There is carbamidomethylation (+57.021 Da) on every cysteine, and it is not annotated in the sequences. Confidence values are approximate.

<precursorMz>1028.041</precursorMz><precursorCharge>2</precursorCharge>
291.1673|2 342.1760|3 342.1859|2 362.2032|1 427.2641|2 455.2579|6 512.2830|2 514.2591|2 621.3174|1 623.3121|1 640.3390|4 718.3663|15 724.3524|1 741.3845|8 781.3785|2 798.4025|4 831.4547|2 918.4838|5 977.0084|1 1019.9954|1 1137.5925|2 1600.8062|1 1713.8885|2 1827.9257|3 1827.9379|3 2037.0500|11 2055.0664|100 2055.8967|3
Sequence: NLNIGQTGPEISLPSTAASGK (firm, 99%)
Modifications: none
Elemental formula: C87H147N25O32
Monoisotopic mass: 2054.0644 Da
Explained intensity: 88%
Bond coverage: 13 of 20
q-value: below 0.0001
From protein: Thioredoxin domain-containing protein (Amuc_1635, B2UM11)
Position in protein: 226-246
Order not fixed by the main ion series: N1-L2, P9-I11, S15-A17, S19-K21
Ion assignments: y3 = 291.1673, b3 = 342.1760, y4 = 362.2032, a4 = 427.2641, b4 = 455.2579, b5 = 512.2830, y7 = 621.3174, b6-NH3 = 623.3121, b6 = 640.3390, y8 = 718.3663, b7-NH3 = 724.3524, b7 = 741.3845, b8-NH3 = 781.3785, b8 = 798.4025, y9 = 831.4547, y10 = 918.4838, b11 = 1137.5925, y17 = 1600.8062, y18 = 1713.8885, y19 = 1827.9379, prec = 2055.0664

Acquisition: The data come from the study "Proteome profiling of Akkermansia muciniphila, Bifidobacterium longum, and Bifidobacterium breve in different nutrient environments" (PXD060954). The sample under study is from Akkermansia muciniphila ATCC BAA-835. Sample details: strain: ATCC BAA-835; treatment: monoculture; medium: BHI base medium; material: cell pellet; time: 24 h. For digestion, trypsin was used. Tandem mass spectra were obtained on timsTOF Pro.